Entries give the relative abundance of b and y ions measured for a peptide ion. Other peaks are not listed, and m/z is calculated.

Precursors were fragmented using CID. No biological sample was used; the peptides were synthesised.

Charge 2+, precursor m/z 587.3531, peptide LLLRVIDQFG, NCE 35
223.108|210 [y2]; 227.175|40 [b2]; 351.166|70 [y3];
412.274|50 [b7^2]; 466.193|370 [y4]; 474.269|150 [y8^2];
476.303|290 [b8^2]; 496.361|100 [b4]; 530.811|110 [y9^2];
549.837|999 [b9^2]; 579.277|280 [y5]; 595.429|70 [b5];
678.346|50 [y6]; 708.513|849 [b6]; 823.540|270 [b7];
834.447|50 [y7]; 947.531|130 [y8]; 951.599|689 [b8]

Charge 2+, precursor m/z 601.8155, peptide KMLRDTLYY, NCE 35
182.081|30 [y1]; 345.145|230 [y2]; 415.706|20 [y6^2];
429.747|80 [b7^2]; 511.279|999 [b8^2]; 529.328|30 [b4];
559.276|20 [y4]; 644.355|90 [b5]; 745.403|30 [b6];
830.404|30 [y6]; 858.487|280 [b7]; 943.488|80 [y7];
1021.550|90 [b8]; 1074.529|160 [y8]

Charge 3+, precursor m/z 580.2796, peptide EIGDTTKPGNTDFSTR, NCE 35
243.134|43 [b2]; 363.199|65 [y3]; 497.733|717 [y9^2];
510.267|174 [y4]; 561.781|630 [y10^2]; 612.304|543 [y11^2];
625.294|130 [y5]; 662.828|413 [y12^2]; 720.342|87 [y13^2];
726.342|43 [y6]; 748.852|999 [y14^2]; 994.459|22 [y9]

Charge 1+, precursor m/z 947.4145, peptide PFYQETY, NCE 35
283.129|50 [y2]; 408.192|160 [b3]; 412.171|20 [y3];
536.250|470 [b4]; 540.230|110 [y4]; 665.293|999 [b5];
703.293|170 [y5]; 766.341|969 [b6]; 850.362|20 [y6]

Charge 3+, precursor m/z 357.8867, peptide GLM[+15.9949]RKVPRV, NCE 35
118.086|114 [y1]; 171.113|114 [b2]; 186.124|51 [y3^2];
235.658|63 [y4^2]; 274.187|25 [y2]; 299.705|202 [y5^2];
301.676|76 [b5^2]; 318.148|38 [b3]; 351.210|607 [b6^2];
371.240|999 [y3]; 377.756|63 [y6^2]; 451.274|468 [y7^2];
470.309|202 [y4]; 474.249|25 [b4]; 477.787|89 [b8^2];
507.816|164 [y8^2]; 598.404|480 [y5]; 602.344|152 [b5]

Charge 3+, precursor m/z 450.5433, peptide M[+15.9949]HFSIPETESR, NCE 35
246.624|30 [y4^2]; 262.151|40 [y2]; 316.647|40 [b5^2];
359.672|999 [y6^2]; 365.173|40 [b6^2]; 391.194|40 [y3];
429.694|70 [b7^2]; 432.170|40 [b3]; 480.218|50 [b8^2];
492.241|100 [y4]; 519.202|40 [b4]; 544.740|20 [b9^2];
621.284|40 [y5]; 632.286|639 [b5]; 718.337|90 [y6];
858.381|10 [b7]

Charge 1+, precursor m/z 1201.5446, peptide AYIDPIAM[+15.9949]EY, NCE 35
348.192|10 [b3]; 458.159|50 [y3]; 463.219|40 [b4];
529.196|60 [y4]; 560.271|40 [b5]; 642.280|10 [y5];
673.356|370 [b6]; 739.333|999 [y6]; 744.393|380 [b7];
854.360|360 [y7]; 891.428|480 [b8]; 967.444|80 [y8];
1020.471|819 [b9]

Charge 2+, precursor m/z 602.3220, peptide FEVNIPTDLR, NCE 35
175.119|40 [y1]; 277.118|420 [b2]; 288.203|999 [y2];
357.711|20 [y6^2]; 376.187|170 [b3]; 403.230|30 [y3];
464.267|70 [y8^2]; 490.230|150 [b4]; 504.278|180 [y4];
528.788|20 [y9^2]; 714.414|170 [y6]; 828.457|370 [y7];
916.441|90 [b8]; 927.526|430 [y8]; 1029.525|20 [b9]

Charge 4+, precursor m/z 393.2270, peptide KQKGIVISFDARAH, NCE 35
156.077|50 [y1]; 185.792|20 [b5^3]; 218.815|20 [b6^3];
227.114|30 [y2]; 227.630|999 [y4^2]; 278.184|20 [b5^2];
285.143|10 [y5^2]; 306.159|20 [y8^3]; 327.719|40 [b6^2];
339.182|20 [y9^3]; 358.677|40 [y6^2]; 383.215|10 [y3];
384.261|20 [b7^2]; 385.256|40 [b3]; 402.193|170 [y7^2];
427.777|10 [b8^2]; 454.252|30 [y4]; 458.735|250 [y8^2];
472.277|30 [b13^3]; 481.269|30 [y13^3]; 508.270|90 [y9^2];
555.361|20 [b5]; 558.824|849 [b10^2]; 569.279|50 [y5];
654.430|20 [b6]; 716.347|20 [y6]; 767.514|10 [b7];
803.379|20 [y7]